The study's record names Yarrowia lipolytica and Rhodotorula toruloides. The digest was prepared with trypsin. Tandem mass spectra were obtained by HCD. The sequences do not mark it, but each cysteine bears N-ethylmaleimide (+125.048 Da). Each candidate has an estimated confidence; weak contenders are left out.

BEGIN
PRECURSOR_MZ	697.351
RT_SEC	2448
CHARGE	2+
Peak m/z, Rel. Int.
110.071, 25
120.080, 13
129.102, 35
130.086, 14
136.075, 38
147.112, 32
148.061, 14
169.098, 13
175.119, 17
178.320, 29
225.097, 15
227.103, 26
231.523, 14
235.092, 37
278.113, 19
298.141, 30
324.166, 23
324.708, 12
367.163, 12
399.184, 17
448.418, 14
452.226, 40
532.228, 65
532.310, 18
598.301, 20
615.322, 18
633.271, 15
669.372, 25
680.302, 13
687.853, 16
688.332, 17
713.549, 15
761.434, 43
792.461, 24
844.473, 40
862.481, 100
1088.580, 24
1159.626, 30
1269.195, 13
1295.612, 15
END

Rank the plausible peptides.
SHVQPVLTPEASE 99%

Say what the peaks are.
y1 +E (148.061), y2 +S (235.092), y5 +PEA (532.228), y6 +T (633.271), b2 +SH (225.097), b3 +V (324.166), b4 +Q (452.226), b7 +PVL (761.434), b8 +T (862.481), b10 +PE (1088.580), b11 +A (1159.626), b8-18 (844.473), b12-17^2 (615.322), int PE (227.103), int PEA (298.141), imm. H (110.071)

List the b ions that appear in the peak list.
b2, b3, b4, b7, b8, b10 and b11.

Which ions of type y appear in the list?
y1, y2, y5 and y6.

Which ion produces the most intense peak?
The peak at m/z 862.481 is assigned to b8, which represents the first 8 residues (SHVQPVLT), charge 1+.

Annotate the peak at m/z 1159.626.
At m/z 1159.626: b11, corresponding to the first 11 residues (SHVQPVLTPEA), charge 1+.